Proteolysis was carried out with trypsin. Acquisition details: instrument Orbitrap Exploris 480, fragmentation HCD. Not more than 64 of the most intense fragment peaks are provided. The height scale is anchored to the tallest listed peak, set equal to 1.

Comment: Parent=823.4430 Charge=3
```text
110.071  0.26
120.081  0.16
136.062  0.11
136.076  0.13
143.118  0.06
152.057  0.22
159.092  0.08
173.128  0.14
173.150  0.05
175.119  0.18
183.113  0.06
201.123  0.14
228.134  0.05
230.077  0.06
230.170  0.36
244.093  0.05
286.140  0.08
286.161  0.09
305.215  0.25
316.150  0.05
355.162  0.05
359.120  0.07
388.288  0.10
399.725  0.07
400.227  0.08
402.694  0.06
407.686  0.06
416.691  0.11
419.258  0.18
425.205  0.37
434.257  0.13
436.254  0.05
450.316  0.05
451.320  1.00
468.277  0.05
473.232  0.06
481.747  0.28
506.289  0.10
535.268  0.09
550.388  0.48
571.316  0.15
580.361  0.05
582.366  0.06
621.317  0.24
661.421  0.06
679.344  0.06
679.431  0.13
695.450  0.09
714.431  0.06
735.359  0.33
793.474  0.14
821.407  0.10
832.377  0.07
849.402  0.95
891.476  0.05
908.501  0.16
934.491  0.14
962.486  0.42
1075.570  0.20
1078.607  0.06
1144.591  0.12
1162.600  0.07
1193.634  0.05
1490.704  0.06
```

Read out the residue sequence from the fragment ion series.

The uncharged mass of the precursor at m/z 823.4430 (3+) is 2467.307 Da.

y series | from C-terminus | start H2O + H+ (19.018):
y1 451.320: +432.302 = K(+304.21)
y2 550.388: +99.068 = V
y3 679.431: +129.043 = E
y4 793.474: +114.043 = N
y5 908.501: +115.027 = D
y7 1078.607: +170.106 = a gap that could be A + V, or G + L/I
y8 1193.634: +115.027 = D
Intact peptide (MH+) less the final y ion: 1274.68 = an unassigned stretch

Start at 1.007 (a proton) and follow the b series from the N-terminus:
b1 419.258: +418.251 = N with the terminal +304.21
b2 506.289: +87.031 = S
b3 621.317: +115.028 = D
b4 735.359: +114.042 = N
b5 849.402: +114.043 = N
b6 962.486: +113.084 = L/I
b7 1075.570: +113.084 = L/I
b8 1162.600: +87.030 = S

Between the cleavages of b 1162.600 and y 1193.634, by the precursor mass: 113.09 = L/I

These steps get as far as (tmtpro)-NSDNNLLSLD(170.106 Da)DNEVK(tmtpro), leaving the gaps open. I and L are not distinguished.

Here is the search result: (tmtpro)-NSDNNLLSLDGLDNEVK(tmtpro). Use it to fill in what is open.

170.106 Da is GL, whose residues add up to 170.106.
Calculated mass 2467.305 Da; observed 2467.307 Da.

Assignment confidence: 99%
Assigned peaks:
internal LS-CO 173.128
internal LS-H2O 183.113
internal LS 201.123
internal NL 228.134
internal DN 230.077
internal NE 244.093
internal LDG 286.140
tag ion 305.215
internal SLD 316.150
internal DNE 359.120
b1 419.258
y1 451.320
b2 506.289
y2 550.388
b3 621.317
y3-H2O 661.421
y3 679.431
b4 735.359
y4 793.474
a5 821.407
b5-NH3 832.377
b5 849.402
y5-NH3 891.476
y5 908.501
a6 934.491
b6 962.486
b7 1075.570
y7 1078.607
b8-H2O 1144.591
b8 1162.600
y8 1193.634